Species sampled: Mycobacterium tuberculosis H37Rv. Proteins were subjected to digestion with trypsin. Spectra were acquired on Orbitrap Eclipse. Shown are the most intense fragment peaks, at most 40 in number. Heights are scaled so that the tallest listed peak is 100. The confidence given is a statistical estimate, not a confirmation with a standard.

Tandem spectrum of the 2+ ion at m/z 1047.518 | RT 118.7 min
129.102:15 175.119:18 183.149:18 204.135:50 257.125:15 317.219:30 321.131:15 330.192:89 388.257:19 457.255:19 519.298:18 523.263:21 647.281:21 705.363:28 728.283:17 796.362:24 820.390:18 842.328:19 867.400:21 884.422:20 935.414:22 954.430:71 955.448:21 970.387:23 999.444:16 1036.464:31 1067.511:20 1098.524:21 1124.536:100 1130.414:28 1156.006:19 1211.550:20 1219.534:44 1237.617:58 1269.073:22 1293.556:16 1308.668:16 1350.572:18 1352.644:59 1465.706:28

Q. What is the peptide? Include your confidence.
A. SVGAQWLDLGISASGEGGYAR
Confidence: confident, 99%

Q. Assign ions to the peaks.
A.
y1: 175.119
GAQ internal: 257.125
y5: 523.263
y8: 796.362
y9: 867.400
y10: 954.430
y11: 1067.511
y12: 1124.536
y13: 1237.617
y14: 1352.644
Probable second peptide in the scan: SNHGTC[Carbamidomethyl]ANQC[Carbamidomethyl]PIVDAGDRVEAGQVIADGPC[Carbamidomethyl]TDDGEMALGK (4+, m/z 1047.21): y2 204.135, y3 317.219, y4 388.257, y5 519.298, y7 705.363, b7 728.283, y8 820.390, y9 935.414, b9 970.387, y10 1036.464, b10 1130.414, y13 1350.572